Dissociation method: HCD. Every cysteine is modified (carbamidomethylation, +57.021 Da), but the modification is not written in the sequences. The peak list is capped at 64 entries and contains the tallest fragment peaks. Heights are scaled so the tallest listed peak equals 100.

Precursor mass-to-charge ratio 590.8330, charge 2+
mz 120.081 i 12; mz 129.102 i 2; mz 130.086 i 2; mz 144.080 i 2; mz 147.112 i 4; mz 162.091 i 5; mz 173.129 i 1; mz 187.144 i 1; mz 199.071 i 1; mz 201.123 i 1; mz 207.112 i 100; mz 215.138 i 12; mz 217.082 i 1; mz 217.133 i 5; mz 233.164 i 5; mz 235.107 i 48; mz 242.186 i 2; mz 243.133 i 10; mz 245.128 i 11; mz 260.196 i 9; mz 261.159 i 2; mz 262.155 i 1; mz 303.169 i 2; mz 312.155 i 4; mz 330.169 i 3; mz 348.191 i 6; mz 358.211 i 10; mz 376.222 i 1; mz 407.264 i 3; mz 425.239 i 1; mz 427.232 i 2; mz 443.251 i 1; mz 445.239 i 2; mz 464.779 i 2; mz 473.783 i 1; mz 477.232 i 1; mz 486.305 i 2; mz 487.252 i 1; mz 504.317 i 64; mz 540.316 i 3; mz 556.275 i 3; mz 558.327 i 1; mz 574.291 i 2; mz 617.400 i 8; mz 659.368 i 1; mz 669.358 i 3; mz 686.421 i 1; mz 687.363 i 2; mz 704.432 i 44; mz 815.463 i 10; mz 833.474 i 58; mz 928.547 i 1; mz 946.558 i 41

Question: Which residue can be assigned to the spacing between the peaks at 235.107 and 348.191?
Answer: Gap of 113.084 observed, consistent with residue mass 113.084 for leucine or isoleucine (L/I).

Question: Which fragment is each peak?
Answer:
147.11,y1
260.20,y2
407.26,y3
504.32,y4
617.40,y5
704.43,y6
833.47,y7
946.56,y8
473.78,y8^2
235.11,b2
348.19,b3
477.23,b4
129.10,y1-H2O
130.09,y1-NH3
242.19,y2-H2O
486.31,y4-H2O
686.42,y6-H2O
815.46,y7-H2O
928.55,y8-H2O
464.78,y8-H2O^2
207.11,a2
173.13,int SL-CO
199.07,int ES-H2O
201.12,int SL
215.14,int IE-CO
217.08,int ES
217.13,int PF-CO
233.16,int FI-CO
243.13,int IE
245.13,int PF
261.16,int FI
358.21,int LPF
443.25,int IESL
120.08,Imm-F

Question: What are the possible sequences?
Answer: SFIESLPFLK
Estimated probability: 99%

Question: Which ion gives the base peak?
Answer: You are looking at a2 at m/z 207.112, which corresponds to the first 2 residues (SF), charge 1+, minus CO.